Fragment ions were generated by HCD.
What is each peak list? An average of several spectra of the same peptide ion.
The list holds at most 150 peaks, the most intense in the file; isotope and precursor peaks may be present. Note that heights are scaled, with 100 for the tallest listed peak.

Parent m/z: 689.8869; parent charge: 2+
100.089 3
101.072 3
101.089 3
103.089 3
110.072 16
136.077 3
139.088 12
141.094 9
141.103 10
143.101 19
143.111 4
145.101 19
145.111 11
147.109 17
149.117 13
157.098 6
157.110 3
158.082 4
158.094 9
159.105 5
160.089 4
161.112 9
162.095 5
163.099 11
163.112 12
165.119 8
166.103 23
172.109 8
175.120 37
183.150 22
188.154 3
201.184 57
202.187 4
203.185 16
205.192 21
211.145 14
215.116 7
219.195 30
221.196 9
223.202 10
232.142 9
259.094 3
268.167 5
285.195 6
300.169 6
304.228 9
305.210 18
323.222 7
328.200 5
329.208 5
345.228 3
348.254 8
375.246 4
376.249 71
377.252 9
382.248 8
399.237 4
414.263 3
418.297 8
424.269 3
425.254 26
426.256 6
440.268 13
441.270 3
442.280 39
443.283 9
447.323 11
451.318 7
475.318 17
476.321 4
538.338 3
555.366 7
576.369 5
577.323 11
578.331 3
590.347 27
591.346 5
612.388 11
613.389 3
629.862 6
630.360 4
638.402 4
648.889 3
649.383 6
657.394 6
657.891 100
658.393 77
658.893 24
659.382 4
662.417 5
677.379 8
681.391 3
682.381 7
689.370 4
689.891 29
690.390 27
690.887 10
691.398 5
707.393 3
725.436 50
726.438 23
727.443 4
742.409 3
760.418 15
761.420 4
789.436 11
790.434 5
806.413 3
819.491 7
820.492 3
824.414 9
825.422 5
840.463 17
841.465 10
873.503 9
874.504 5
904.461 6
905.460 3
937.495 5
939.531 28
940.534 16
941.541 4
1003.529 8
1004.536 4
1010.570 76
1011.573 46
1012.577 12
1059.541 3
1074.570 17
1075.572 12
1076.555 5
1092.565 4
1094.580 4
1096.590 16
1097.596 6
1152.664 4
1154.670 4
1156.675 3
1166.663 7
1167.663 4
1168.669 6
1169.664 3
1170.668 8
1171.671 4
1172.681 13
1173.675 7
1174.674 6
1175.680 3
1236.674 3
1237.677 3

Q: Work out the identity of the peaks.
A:
175.120: y_1 +R
232.142: y_2 +G
345.228: y_3 +I
442.280: y_4 +P
555.366: y_5 +I
789.436: y_7 +SM[Oxidation]
904.461: y_8 +D
1003.529: y_9 +V
376.249: b_1 +[iTRAQ8plex]-A
475.318: b_2 +V
590.347: b_3 +D
677.379: b_4 +S
824.414: b_5 +M[Oxidation]
937.495: b_6 +I
157.110: y_1-H2O
158.094: y_1-NH3
215.116: y_2-NH3
328.200: y_3-NH3
424.269: y_4-H2O
425.254: y_4-NH3
538.338: y_5-NH3
638.402: y_6-CH4SO
725.436: y_7-CH4SO
840.463: y_8-CH4SO
939.531: y_9-CH4SO
760.418: b_5-CH4SO
806.413: b_5-H2O
873.503: b_6-CH4SO
348.254: a_1
447.323: a_2
649.383: a_4
657.891: precursor-CH4SO++
689.891: precursor++
268.167: int(PIG)
305.210: intact tag
377.252: b_1 iso1
426.256: y_4-NH3 iso1
443.283: y_4 iso1
476.321: b_2 iso1
591.346: b_3 iso1
658.393: precursor-CH4SO++ iso1
658.893: precursor-CH4SO++ iso2
690.390: precursor++ iso1
690.887: precursor++ iso2
691.398: precursor++ iso3
726.438: y_7-CH4SO iso1
727.443: y_7-CH4SO iso2
761.420: b_5-CH4SO iso1
790.434: y_7 iso1
825.422: b_5 iso1
841.465: y_8-CH4SO iso1
874.504: b_6-CH4SO iso1
905.460: y_8 iso1
940.534: y_9-CH4SO iso1
941.541: y_9-CH4SO iso2
1004.536: y_9 iso1

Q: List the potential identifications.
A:
* [iTRAQ8plex]-AVDSM[Oxidation]IPIGR - near certain